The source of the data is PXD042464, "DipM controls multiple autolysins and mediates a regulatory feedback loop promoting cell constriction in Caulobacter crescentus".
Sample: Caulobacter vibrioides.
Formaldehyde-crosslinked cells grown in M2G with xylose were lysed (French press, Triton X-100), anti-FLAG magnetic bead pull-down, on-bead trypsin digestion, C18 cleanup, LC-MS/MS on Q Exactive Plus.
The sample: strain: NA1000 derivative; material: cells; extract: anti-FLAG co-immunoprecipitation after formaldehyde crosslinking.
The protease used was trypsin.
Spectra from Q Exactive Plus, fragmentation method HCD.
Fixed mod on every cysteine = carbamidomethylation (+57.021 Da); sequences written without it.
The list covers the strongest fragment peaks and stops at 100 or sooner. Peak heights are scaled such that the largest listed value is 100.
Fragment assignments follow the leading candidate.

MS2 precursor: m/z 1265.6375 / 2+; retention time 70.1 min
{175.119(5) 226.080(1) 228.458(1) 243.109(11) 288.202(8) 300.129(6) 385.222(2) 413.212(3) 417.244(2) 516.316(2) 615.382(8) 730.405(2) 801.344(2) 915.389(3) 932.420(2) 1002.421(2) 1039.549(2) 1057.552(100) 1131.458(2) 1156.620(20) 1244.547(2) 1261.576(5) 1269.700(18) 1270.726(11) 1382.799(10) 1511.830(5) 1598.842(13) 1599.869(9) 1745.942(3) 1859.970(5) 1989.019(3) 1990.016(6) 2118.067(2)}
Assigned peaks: 1057.552 y9 | 1156.620 y10 | 1269.700 y11 | 1598.842 y14 | 243.109 b2 | 1382.799 y12 | 288.202 y2 | 615.382 y5 | 300.129 b3 | 1990.016 y17 iso1 | 1859.970 y16 | 1511.830 y13 | 1261.576 b11 | 175.119 y1 | 1745.942 y15 | 413.212 b4 | 1989.019 y17 | 915.389 b8-17 | 2118.067 y18 | 730.405 y6 | 417.244 y3 | 1039.549 y9-18 | 1002.421 b9-17 | 1244.547 b11-17 | 932.420 b8 | 1131.458 b10-17 | 516.316 y4 | 385.222 a4 | 226.080 b2-17
Proposed sequence: NQGLEENFSEILVPTEDVVEIR
Confidence: 0.99
Precursor mass error: +0.2 ppm; Intensity explained: 92%; Backbone bonds with an ion: 18 of 21; Protein match: Transcription termination/antitermination protein NusG (nusG, A0A0H3CCY8); Location: 36-57; Protein's organism: Caulobacter vibrioides; Precursor neutral mass: 2529.260 Da